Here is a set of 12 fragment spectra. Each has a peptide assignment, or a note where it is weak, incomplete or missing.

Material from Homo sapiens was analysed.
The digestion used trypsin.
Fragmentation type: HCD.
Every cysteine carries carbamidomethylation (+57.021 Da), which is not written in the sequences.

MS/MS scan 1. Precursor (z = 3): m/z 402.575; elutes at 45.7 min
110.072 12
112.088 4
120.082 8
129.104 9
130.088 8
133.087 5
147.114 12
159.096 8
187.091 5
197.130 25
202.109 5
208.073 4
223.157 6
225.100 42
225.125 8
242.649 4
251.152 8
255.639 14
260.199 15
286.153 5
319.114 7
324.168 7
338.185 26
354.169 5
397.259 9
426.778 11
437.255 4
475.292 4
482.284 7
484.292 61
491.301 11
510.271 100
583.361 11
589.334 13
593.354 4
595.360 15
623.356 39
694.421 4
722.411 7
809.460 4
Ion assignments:
ion	m/z
imm(H)	110.07
imm(R-NH3)	112.09
y1-H2O	129.10
y1-NH3	130.09
y1	147.11
a2	197.13
int(HI-CO)	223.16
int(SH)	225.10
b2	225.13
y4²⁺	242.65
int(HI)	251.15
b4²⁺	255.64
y2	260.20
int(ER)	286.15
int(VSH)	324.17
int(SHI)	338.19
b3	354.17
y3	397.26
y7²⁺	426.78
int(LVSH)	437.26
y4	484.29
y8²⁺	491.30
b4	510.27
y5	583.36
a5	595.36
b5	623.36
b7	809.46
Assignment: [Gln->pyro-Glu]-QLERLVSHIK (99%)
Calculated monoisotopic mass: 1204.6928 Da
Species: Homo sapiens
Precursor neutral mass: 1204.703 Da
Stretches of unproven order: Q1-L2

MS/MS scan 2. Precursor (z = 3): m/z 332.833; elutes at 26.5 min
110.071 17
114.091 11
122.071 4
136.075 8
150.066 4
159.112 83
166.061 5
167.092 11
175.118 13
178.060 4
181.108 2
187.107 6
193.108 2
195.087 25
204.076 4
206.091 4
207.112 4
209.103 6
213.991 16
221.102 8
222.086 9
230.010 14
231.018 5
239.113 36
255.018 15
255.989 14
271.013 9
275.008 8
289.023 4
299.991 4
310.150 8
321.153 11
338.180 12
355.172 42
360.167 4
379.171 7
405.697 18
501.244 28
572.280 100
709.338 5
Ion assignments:
ion	m/z
imm(H)	110.07
imm(Y)	136.08
a2	159.11
y1	175.12
int(HA-CO)	181.11
b2	187.11
int(HA)	209.10
int(TH-H2O)	221.10
int(TH)	239.11
int(THA)	310.15
y2-NH3	321.15
y2	338.18
y5²⁺	355.17
y6²⁺	405.70
y3	501.24
y4	572.28
y5	709.34
Assignment: SVTHAYYR (99%)
Calculated monoisotopic mass: 995.4825 Da
Precursor neutral mass: 995.477 Da
Stretches of unproven order: S1-V2

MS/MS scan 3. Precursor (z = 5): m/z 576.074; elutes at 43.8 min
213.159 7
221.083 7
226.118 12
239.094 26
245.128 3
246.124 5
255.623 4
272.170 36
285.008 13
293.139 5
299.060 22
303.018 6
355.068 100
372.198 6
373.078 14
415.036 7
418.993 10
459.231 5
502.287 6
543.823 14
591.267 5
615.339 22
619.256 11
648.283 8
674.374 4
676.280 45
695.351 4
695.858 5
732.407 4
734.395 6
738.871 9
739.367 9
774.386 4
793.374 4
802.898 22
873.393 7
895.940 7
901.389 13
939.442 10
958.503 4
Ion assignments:
ion	m/z
int(PQ)	226.12
y2	272.17
b3	372.20
b4	459.23
y8²⁺	502.29
a5	591.27
y10²⁺	615.34
b5	619.26
a6	648.28
b6	676.28
y11²⁺	695.35
y11²⁺ M+1	695.86
y6	734.40
y12²⁺	738.87
y12²⁺ M+1	739.37
y13²⁺	774.39
y14²⁺	802.90
a8	873.39
y15²⁺	895.94
b8	901.39
y16²⁺	939.44
Assignment: RSQSCGPQPSWGASCPELRPHVEPR selected as M+1 (90%)
Calculated monoisotopic mass: 2874.3402 Da
Species: Homo sapiens
Precursor neutral mass: 2875.334 Da (M+1 peak)
Stretches of unproven order: R1-Q3, P7-Q8, P16-E17, L18-R19, P20-E23, P24-R25

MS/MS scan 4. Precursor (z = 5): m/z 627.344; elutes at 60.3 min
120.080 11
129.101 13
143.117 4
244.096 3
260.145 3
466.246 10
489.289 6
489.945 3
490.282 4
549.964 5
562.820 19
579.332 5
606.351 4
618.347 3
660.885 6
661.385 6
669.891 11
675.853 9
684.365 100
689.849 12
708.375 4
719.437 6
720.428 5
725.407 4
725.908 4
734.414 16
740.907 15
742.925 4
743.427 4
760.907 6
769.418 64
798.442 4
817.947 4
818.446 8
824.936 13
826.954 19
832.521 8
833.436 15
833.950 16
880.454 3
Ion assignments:
ion	m/z
imm(F)	120.08
int(NE)	244.10
b2	260.15
y4	466.25
y8²⁺	489.29
b13³⁺	489.95
b13³⁺ M+1	490.28
y9²⁺	562.82
y5	579.33
b5	606.35
b12-H2O²⁺	660.89
b12-H2O²⁺ M+1	661.39
b12²⁺	669.89
y11-NH3²⁺	675.85
y11²⁺	684.37
y6	708.38
b6	719.44
b13-H2O²⁺	725.41
b13-H2O²⁺ M+1	725.91
b13²⁺	734.41
y12²⁺	740.91
y13-NH3²⁺	760.91
y13²⁺	769.42
b14²⁺	798.44
b15-H2O²⁺	817.95
b15-NH3²⁺	818.45
y14-NH3²⁺	824.94
b15²⁺	826.95
b7	832.52
Assignment: KMKFALLKGSFSEQGINEFLRELSFGR (99%)
Calculated monoisotopic mass: 3131.6590 Da
Species: Homo sapiens
Precursor neutral mass: 3131.684 Da
Stretches of unproven order: K1-M2, K3-A5, K8-S12, N17-E18, L20-R21, S24-R27

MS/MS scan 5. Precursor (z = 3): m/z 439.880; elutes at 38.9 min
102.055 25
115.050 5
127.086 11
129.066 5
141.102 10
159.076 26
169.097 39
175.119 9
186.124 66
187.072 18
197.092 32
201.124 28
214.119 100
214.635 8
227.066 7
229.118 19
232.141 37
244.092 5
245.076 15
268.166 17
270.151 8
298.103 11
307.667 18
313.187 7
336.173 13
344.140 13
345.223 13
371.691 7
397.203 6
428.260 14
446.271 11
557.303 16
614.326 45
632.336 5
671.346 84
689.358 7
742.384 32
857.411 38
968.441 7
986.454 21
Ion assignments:
ion	m/z
imm(E)	102.06
int(GG)	115.05
int(AG)	129.07
int(DA-CO)	159.08
y1	175.12
a2	186.12
int(DA)	187.07
b2-NH3	197.09
int(VE-CO)	201.12
b2	214.12
y4-H2O²⁺	214.64
int(ED-H2O)	227.07
int(VE)	229.12
y2	232.14
int(DAG)	244.09
int(ED)	245.08
y6-H2O²⁺	307.67
b3	313.19
y7-H2O²⁺	336.17
y3	345.22
y4-H2O	428.26
y4	446.27
y5-H2O	557.30
y6-H2O	614.33
y6	632.34
y7-H2O	671.35
y7	689.36
y8-H2O	742.38
y9-H2O	857.41
y10-H2O	986.45
Assignment: VNVEDAGGETLGR selected as M+1 (85%)
Calculated monoisotopic mass: 1315.6368 Da
Precursor neutral mass: 1316.618 Da (M+1 peak)
Stretches of unproven order: V1-N2, E4-A6, G8-E9

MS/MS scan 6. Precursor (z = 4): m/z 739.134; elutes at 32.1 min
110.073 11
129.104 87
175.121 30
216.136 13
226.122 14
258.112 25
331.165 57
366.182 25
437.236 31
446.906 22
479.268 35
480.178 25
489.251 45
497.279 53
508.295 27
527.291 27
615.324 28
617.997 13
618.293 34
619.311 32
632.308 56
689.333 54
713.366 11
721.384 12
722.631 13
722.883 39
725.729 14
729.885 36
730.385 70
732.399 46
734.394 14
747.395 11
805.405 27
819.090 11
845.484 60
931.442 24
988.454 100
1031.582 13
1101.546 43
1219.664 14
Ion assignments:
ion	m/z
imm(H)	110.07
y1	175.12
int(AEG)	258.11
y5	489.25
b5-NH3	497.28
y12²⁺	615.32
y6	618.29
y7	689.33
b7-NH3	713.37
b7	730.39
y9	931.44
y10	988.45
y11	1101.55
Assignment: QGSKISEIRQ[Deamidated]MSGAHIKIGNQAEGAGER (35%) or QGSKISEIRQMSGAHIKIGNQAEGAGER selected as M+1 (35%) or Q[Deamidated]GSKISEIRQMSGAHIKIGNQAEGAGER (15%)
Species: Homo sapiens
Precursor neutral mass: 2952.507 Da

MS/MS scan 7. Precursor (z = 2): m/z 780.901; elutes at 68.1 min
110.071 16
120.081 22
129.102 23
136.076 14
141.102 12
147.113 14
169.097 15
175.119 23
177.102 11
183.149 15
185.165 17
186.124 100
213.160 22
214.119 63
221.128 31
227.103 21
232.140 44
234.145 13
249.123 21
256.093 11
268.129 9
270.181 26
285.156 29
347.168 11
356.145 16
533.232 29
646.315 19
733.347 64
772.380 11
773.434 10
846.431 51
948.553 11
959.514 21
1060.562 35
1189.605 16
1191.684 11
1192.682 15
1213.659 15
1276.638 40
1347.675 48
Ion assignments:
ion	m/z
y1	175.12
a2	186.12
b2	214.12
y2	232.14
b3-NH3	268.13
b3	285.16
y3	347.17
y5	533.23
y6	646.32
y7	733.35
precursor-NH3²⁺	772.38
y8	846.43
y9	959.51
y10	1060.56
y11	1189.61
y12	1276.64
y13	1347.68
Assignment: NVASETLLSLGEDGR (99%)
Calculated monoisotopic mass: 1559.7791 Da
Species: Homo sapiens
Precursor neutral mass: 1559.787 Da
Stretches of unproven order: N1-V2, G11-E12

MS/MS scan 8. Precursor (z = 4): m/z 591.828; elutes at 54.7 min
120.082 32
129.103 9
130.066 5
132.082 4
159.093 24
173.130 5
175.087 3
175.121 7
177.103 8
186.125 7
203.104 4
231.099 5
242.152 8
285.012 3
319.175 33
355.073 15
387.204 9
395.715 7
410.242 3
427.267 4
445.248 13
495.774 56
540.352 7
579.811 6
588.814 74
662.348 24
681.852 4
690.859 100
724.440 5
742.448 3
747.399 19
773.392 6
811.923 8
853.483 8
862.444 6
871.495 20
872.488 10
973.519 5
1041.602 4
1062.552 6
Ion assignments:
ion	m/z
imm(F)	120.08
imm(W)	159.09
y1	175.12
b2	186.13
int(TT)	203.10
int(TE)	231.10
int(IQ)	242.15
y3	319.18
y7-NH3²⁺	387.20
y7²⁺	395.72
b4-NH3	410.24
b4	427.27
y8²⁺	445.25
y9²⁺	495.77
b5	540.35
y10-H2O²⁺	579.81
y10²⁺	588.81
y11²⁺	662.35
y12-H2O²⁺	681.85
y12²⁺	690.86
b7-H2O	724.44
b7	742.45
y13²⁺	747.40
y7-NH3	773.39
y14²⁺	811.92
b8-H2O	853.48
y15²⁺	862.44
b8	871.50
y9-NH3	973.52
b10	1041.60
Assignment: GKIQLTTELGFWTVSLRDGSR (99%)
Calculated monoisotopic mass: 2363.2597 Da
Species: Homo sapiens
Precursor neutral mass: 2363.283 Da
Stretches of unproven order: G1-K2, I3-Q4, S15-D18, G19-S20

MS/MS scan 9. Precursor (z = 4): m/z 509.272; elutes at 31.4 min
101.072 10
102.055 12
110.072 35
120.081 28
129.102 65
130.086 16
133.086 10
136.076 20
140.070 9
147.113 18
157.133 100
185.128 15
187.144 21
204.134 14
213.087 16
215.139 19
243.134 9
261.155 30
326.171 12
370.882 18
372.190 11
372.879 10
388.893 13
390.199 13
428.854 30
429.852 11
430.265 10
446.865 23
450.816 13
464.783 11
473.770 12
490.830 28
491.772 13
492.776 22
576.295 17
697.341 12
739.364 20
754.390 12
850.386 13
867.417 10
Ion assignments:
ion	m/z
imm(Q)	101.07
imm(E)	102.06
imm(H)	110.07
imm(F)	120.08
y1-H2O	129.10
y1-NH3	130.09
imm(Y)	136.08
y1	147.11
a2	157.13
b2	185.13
int(TL-CO)	187.14
y2	204.13
int(TL)	215.14
int(IE)	243.13
y3	261.16
y4-H2O	372.19
y4	390.20
y6	576.30
y12²⁺	697.34
y7	739.36
y8-NH3	850.39
y8	867.42
Assignment: AIETLIKNFHQYSVEGGK (99%)
Calculated monoisotopic mass: 2033.0582 Da
Species: Homo sapiens
Precursor neutral mass: 2033.059 Da
Stretches of unproven order: A1-I2, E3-I6, K7-H10, S13-V14

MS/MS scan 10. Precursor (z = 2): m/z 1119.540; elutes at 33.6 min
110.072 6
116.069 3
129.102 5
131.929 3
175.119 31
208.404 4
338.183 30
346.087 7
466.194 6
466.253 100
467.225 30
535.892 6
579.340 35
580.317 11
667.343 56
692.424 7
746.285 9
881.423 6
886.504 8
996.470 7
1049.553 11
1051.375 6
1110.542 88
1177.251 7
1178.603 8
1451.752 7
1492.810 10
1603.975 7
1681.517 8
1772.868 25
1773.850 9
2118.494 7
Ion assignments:
ion	m/z
imm(H)	110.07
y1	175.12
y4	466.25
y5	579.34
y6	692.42
b6	746.29
y8	886.50
y9	1049.55
precursor-H2O²⁺	1110.54
y10	1178.60
y13	1492.81
b15	1772.87
Assignment: EKEDEDVSKEYGHLLPGHR (90%)
Calculated monoisotopic mass: 2237.0713 Da
Species: Homo sapiens
Precursor neutral mass: 2237.065 Da
Stretches of unproven order: E1-D6, V7-K9, G12-H13, P16-H18

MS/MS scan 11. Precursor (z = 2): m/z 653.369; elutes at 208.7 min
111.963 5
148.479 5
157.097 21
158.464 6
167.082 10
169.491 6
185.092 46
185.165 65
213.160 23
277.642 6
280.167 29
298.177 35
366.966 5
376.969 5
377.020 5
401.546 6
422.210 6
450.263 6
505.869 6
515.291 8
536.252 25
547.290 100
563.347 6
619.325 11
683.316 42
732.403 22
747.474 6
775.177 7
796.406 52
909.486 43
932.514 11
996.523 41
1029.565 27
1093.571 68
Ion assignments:
ion	m/z
int(PS-CO)	157.10
int(PS-H2O)	167.08
int(PS)	185.09
a2	185.17
b2	213.16
int(PSL-H2O)	280.17
int(PSL)	298.18
y3	422.21
y9-CH4SO²⁺	515.29
y4	536.25
y9²⁺	547.29
y5-CH4SO	619.33
y5	683.32
y6-CH4SO	732.40
y6	796.41
y7	909.49
y8	996.52
y9	1093.57
Assignment: IVPSLLFNM[Oxidation]QK (99%)
Calculated monoisotopic mass: 1304.7162 Da
Species: Homo sapiens
Precursor neutral mass: 1304.723 Da
Stretches of unproven order: I1-V2, M9-K11

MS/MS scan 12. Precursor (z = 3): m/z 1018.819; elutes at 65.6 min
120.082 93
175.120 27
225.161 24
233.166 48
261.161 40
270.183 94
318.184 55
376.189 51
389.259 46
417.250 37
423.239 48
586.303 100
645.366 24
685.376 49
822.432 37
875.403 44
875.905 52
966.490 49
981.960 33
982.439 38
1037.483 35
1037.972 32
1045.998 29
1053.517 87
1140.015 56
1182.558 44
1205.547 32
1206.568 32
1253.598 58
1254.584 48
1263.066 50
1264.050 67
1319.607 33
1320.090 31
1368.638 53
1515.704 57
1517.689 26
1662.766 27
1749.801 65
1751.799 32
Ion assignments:
ion	m/z
imm(F)	120.08
y1	175.12
int(IF-CO)	233.17
int(IF)	261.16
b3	270.18
int(GIF)	318.18
int(FLD)	376.19
a4	389.26
b4	417.25
y3	423.24
y4	586.30
b6	645.37
y5	685.38
y6	822.43
y15²⁺	875.40
y15²⁺ M+1	875.91
y8	966.49
y17²⁺	981.96
y18-NH3²⁺	1037.48
y18²⁺	1046.00
y9	1053.52
y20²⁺	1140.02
y10	1182.56
y21²⁺	1205.55
b11	1206.57
y11	1253.60
y22²⁺	1263.07
y23²⁺	1319.61
y12	1368.64
y13	1515.70
y14	1662.77
y15	1749.80
Assignment: VGIFLDMGMQNVSFFDAESGSHVYTFR (99%)
Calculated monoisotopic mass: 3053.4052 Da
Precursor neutral mass: 3053.435 Da
Stretches of unproven order: V1-I3, G8-M9, G20-S21, T25-F26